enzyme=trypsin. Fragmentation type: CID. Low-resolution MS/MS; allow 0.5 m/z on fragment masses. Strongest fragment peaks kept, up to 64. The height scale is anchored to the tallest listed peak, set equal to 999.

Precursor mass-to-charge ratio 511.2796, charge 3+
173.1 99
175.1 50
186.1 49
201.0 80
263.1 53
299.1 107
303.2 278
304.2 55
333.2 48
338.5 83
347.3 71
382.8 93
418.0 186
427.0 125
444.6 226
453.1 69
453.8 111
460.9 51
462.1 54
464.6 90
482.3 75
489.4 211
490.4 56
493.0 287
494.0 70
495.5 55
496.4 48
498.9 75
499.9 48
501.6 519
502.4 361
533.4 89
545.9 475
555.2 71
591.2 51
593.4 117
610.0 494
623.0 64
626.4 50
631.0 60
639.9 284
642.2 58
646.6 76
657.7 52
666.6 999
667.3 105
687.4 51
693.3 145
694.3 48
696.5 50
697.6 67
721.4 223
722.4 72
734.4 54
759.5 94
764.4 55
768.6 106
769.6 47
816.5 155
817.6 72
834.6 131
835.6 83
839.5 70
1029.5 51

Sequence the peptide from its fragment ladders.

In neutral form, the 3+ precursor at m/z 511.2796 has a mass of 1530.817 Da.

y series, read from the C-terminus, starting from water plus a proton (19.018):
y1 175.1: +156.1 = R
y2 303.2: +128.1 = K/Q
y4 533.4: +230.2 = possibly D + D, or E + T, or M + V (order not shown)
y5 693.3: +159.9 = C(+57.02)
y6 764.4: +71.1 = A
Going from the last y ion to the whole peptide (MH+): 767.4 = a gap, not read here

b series, N-terminal residue first, counted from a proton (1.007):
b2 201.0: +200.0 = possibly A + E, or L/I + S, or T + V (order not shown)
b(n) 555.2: +354.2 = a gap, not read here
b(n) 626.4: +71.2 = A
b(n) 697.6: +71.2 = A
b(n) 768.6: +71.0 = A
b(n) 839.5: +70.9 = A

From these steps alone: [200.0][354.2]AAAAC[Carbamidomethyl][230.2](K/Q)R.

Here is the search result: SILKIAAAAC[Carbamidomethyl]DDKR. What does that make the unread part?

SI accounts for the 200.0 gap (calc. 200.116).
LKI accounts for the 354.2 gap (calc. 354.263).
DD accounts for the 230.2 gap (calc. 230.054).
The peptide's calculated mass is 1530.819 Da.

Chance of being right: 0.99
Assigned peaks: 175.1 (y1); 303.2 (y2); 533.4 (y4); 693.3 (y5); 347.3 (y5++); 764.4 (y6); 382.8 (y6++); 453.8 (y8++); 489.4 (y9++); 545.9 (y10++); 610.0 (y11++); 666.6 (y12++); 201.0 (b2); 555.2 (b5); 626.4 (b6); 697.6 (b7); 768.6 (b8); 839.5 (b9); 173.1 (a2); 418.0 (y7++ or y3); 444.6 (y12+++ or y8-H2O++); 694.3 (y5 13C); 769.6 (b8 13C)